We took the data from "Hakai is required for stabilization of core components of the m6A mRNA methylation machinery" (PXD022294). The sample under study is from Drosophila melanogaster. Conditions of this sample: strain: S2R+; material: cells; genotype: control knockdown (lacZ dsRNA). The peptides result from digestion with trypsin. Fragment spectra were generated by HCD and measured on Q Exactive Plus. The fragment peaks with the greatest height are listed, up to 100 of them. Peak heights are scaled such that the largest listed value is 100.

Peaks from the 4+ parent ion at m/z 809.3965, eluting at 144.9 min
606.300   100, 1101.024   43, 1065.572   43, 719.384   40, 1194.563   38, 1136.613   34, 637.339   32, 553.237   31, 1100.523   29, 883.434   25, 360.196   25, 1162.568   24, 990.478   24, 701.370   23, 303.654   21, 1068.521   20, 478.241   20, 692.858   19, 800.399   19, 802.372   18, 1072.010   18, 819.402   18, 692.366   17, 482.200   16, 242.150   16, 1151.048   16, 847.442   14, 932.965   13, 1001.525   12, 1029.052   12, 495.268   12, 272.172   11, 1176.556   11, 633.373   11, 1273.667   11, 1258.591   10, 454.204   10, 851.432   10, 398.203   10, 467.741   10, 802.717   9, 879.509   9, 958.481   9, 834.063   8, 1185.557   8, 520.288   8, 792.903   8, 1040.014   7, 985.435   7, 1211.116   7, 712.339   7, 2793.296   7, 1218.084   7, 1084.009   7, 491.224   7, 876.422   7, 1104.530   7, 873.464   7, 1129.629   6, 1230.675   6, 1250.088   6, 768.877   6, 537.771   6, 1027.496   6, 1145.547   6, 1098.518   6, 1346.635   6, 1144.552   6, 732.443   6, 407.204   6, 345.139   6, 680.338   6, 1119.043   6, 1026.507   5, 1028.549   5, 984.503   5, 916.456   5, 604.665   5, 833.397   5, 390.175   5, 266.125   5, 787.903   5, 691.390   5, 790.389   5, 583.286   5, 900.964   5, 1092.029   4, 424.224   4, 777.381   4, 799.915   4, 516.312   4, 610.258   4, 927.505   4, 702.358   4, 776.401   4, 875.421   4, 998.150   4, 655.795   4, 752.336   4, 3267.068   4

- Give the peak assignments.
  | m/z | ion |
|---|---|
| 242.15 | int QI |
| 303.65 | b6 2+ |
| 360.20 | b7 2+ |
| 398.20 | int PTAQ |
| 407.20 | b4 |
| 424.22 | b8 2+ |
| 467.74 | b9 2+ |
| 478.24 | b5 |
| 537.77 | b11-H2O 2+ |
| 606.30 | b6 |
| 655.80 | y11 2+ |
| 680.34 | y12-CH4SO 2+ |
| 691.39 | a7 |
| 701.37 | b7-H2O |
| 702.36 | b7-NH3 |
| 712.34 | y12 2+ |
| 719.38 | b7 |
| 768.88 | y13 2+ |
| 819.40 | y14 2+ |
| 847.44 | b8 |
| 851.43 | y15-CH4SO 2+ |
| 883.43 | y15 2+ |
| 900.96 | y16-CH4SO 2+ |
| 916.46 | b9-H2O |
| 932.97 | y16 2+ |
| 958.48 | y17-CH4SO 2+ |
| 990.48 | y17 2+ |
| 1040.01 | y18-CH4SO 2+ |
| 1068.52 | y19-CH4SO 2+ |
| 1072.01 | y18 2+ |
| 1100.52 | y19 2+ |
| 1101.02 | y19 2+ M+1 |
| 1119.04 | y20-CH4SO 2+ |
| 1151.05 | y20 2+ |
| 1162.57 | y21-CH4SO 2+ |
| 1185.56 | y21-H2O 2+ |
| 1194.56 | y21 2+ |
| 1250.09 | y22-NH3 2+ |
| 1258.59 | y22 2+ |

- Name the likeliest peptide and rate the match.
  * HAPTAQIQSTGYDVQTLIAEM(+15.99)RDGM(+15.99)NQVK: 99%